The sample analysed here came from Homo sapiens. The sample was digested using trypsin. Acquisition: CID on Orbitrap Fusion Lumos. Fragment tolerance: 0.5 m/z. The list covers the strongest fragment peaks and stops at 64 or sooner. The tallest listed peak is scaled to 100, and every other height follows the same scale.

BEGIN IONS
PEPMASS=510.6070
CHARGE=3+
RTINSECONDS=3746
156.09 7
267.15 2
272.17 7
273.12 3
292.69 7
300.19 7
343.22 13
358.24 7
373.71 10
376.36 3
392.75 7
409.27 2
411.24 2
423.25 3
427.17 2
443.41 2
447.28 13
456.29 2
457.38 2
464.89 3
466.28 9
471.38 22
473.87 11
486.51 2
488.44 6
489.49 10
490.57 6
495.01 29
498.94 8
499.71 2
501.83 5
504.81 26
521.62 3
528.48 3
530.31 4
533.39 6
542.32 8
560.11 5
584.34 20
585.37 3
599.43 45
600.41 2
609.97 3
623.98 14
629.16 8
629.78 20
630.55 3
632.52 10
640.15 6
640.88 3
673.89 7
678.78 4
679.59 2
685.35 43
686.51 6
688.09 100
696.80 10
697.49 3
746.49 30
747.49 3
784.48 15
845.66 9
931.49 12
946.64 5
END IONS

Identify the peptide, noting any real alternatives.
[+229.1629]-GAIQFVTHYQH
Estimated probability: 0.99

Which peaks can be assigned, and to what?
{"y(1)": 156.09, "y(3)": 447.28, "y(4)": 584.34, "y(4)^2+": 292.69, "y(5)": 685.35, "y(5)^2+": 343.22, "y(6)": 784.48, "y(6)^2+": 392.75, "y(7)": 931.49, "y(7)^2+": 466.28, "y(8)^2+": 530.31, "b(2)": 358.24, "b(3)": 471.38, "b(4)": 599.43, "b(5)": 746.49, "b(5)^2+": 373.71, "b(6)": 845.66, "b(7)": 946.64, "b(7)^2+": 473.87, "b(8)^2+": 542.32, "b(9)^2+": 623.98, "b(10)^2+": 688.09, "a(3)": 443.41, "parent-H2O^3+": 504.81, "y(4) isotope": 585.37, "b(4) isotope": 600.41, "y(5) isotope": 686.51, "b(5) isotope": 747.49}

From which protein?
Protein transport protein Sec23B (SEC23B, Q15437), residues 479 to 489.

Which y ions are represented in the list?
y1, y3, y4, y5, y6, y7 and y8.

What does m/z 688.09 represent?
The peak at m/z 688.09 is the ion b(10)^2+, which here means the first 10 residues (GAIQFVTHYQ), charge 2+.